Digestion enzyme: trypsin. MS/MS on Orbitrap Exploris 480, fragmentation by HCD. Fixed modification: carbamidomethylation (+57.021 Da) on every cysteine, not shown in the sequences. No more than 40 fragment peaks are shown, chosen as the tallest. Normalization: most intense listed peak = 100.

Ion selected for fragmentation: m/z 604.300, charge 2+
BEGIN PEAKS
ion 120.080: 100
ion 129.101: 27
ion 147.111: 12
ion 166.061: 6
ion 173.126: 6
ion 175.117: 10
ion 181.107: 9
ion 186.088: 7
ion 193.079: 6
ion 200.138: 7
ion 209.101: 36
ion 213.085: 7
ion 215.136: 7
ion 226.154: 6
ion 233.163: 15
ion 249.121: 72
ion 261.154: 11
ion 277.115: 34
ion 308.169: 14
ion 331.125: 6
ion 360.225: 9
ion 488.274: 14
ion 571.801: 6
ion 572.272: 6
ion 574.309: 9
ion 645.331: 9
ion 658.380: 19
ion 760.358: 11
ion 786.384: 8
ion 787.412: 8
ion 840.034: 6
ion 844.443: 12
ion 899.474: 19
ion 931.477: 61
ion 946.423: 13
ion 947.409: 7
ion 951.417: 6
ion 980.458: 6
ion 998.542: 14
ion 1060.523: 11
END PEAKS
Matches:
1. FESGEGIQVNK, probability 99%
PTMs: none | Elemental formula: C52H82N14O19 | Calculated mass: 1206.5881 Da | Share of listed intensity explained: 60% | Bond coverage: 9 of 10 | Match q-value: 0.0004 | Stretches of unproven order: G6-I7
Fragment annotation:
BEGIN PEAKS
ion 120.080: 100 = imm F
ion 129.101: 27 = y1-H2O
ion 147.111: 12 = y1
ion 166.061: 6 = unassigned
ion 173.126: 6 = unassigned
ion 175.117: 10 = unassigned
ion 181.107: 9 = unassigned
ion 186.088: 7 = unassigned
ion 193.079: 6 = unassigned
ion 200.138: 7 = unassigned
ion 209.101: 36 = unassigned
ion 213.085: 7 = unassigned
ion 215.136: 7 = unassigned
ion 226.154: 6 = unassigned
ion 233.163: 15 = unassigned
ion 249.121: 72 = a2
ion 261.154: 11 = y2
ion 277.115: 34 = b2
ion 308.169: 14 = unassigned
ion 331.125: 6 = unassigned
ion 360.225: 9 = y3
ion 488.274: 14 = y4
ion 571.801: 6 = unassigned
ion 572.272: 6 = unassigned
ion 574.309: 9 = unassigned
ion 645.331: 9 = unassigned
ion 658.380: 19 = y6
ion 760.358: 11 = unassigned
ion 786.384: 8 = unassigned
ion 787.412: 8 = y7
ion 840.034: 6 = unassigned
ion 844.443: 12 = y8
ion 899.474: 19 = unassigned
ion 931.477: 61 = y9
ion 946.423: 13 = unassigned
ion 947.409: 7 = unassigned
ion 951.417: 6 = unassigned
ion 980.458: 6 = unassigned
ion 998.542: 14 = unassigned
ion 1060.523: 11 = y10
END PEAKS